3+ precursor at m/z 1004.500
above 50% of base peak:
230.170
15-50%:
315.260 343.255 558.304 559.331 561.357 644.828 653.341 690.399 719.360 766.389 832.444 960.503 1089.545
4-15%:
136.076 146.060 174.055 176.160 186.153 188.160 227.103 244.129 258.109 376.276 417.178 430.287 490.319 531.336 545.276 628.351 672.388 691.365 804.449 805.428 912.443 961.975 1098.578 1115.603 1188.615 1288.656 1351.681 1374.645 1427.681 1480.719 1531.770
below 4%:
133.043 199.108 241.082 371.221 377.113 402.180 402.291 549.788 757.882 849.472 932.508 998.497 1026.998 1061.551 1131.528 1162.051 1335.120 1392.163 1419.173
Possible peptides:
  [TMT6plex]-LSEC[Carbamidomethyl]LQEVYEPEW[Trp->Kynurenin]PGRDEANK[TMT6plex] [fairly high, 90%]
Modified residues: a TMT 6/10/11-plex tag on the N-terminus, carbamidomethylation on C4, oxidation to kynurenine on W13 and a TMT 6/10/11-plex tag on K21
Theoretical neutral mass: 3010.4748 Da
Species: Mus musculus
Order taken from the database: P11-E12, P14-R16
Matched peaks:
133.043: immonium C(cam)
136.076: immonium Y
199.108: int. EP-28
227.103: int. EP
230.170: whole tag
258.109: int. QE
315.260: a1
343.255: b1
376.276: y1
377.113: int. SEC[Carbamidomethyl]
402.180: int. C[Carbamidomethyl]LQ
402.291: a2
417.178: int. PEW[Trp->Kynurenin]
430.287: b2
490.319: y2
531.336: a3
549.788: y8-17^2+
558.304: y8^2+
559.331: b3
561.357: y3
644.828: y9-17^2+
653.341: y9^2+
672.388: y4-18
690.399: y4
691.365: a4
719.360: b4
757.882: y11-17^2+
766.389: y11^2+
804.449: a5
805.428: y5
832.444: b5
912.443: y13^2+
932.508: a6
960.503: b6
961.975: y14^2+
998.497: parent-18^3+
1061.551: a7
1089.545: b7
1098.578: y8-17
1115.603: y8
1188.615: b8
1288.656: y9-17
1335.120: y20^2+
1351.681: b9
1480.719: b10
1531.770: y11

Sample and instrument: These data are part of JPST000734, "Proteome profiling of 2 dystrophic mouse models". The sample material stems from Mus musculus. Proteome profiling of tibialis anterior muscle from wild-type C57BL/6 mice and two dystrophin-deficient Duchenne muscular dystrophy models (mdx and mdx52) at three ages, with three mice per group. Each age was analysed as one TMT10 set containing all three genotypes, then fractionated by peptide isoelectric focusing. Conditions of this sample: strain: C57BL/6 background; material: tibialis anterior muscle; health: mixed: healthy and Duchenne muscular dystrophy models; time: 16 weeks of age; multiplexed genotypes: wild type, mdx, mdx52 (3 mice each); fraction: IEF fraction 29. The digestion used trypsin. Run on Q Exactive, fragmented with HCD.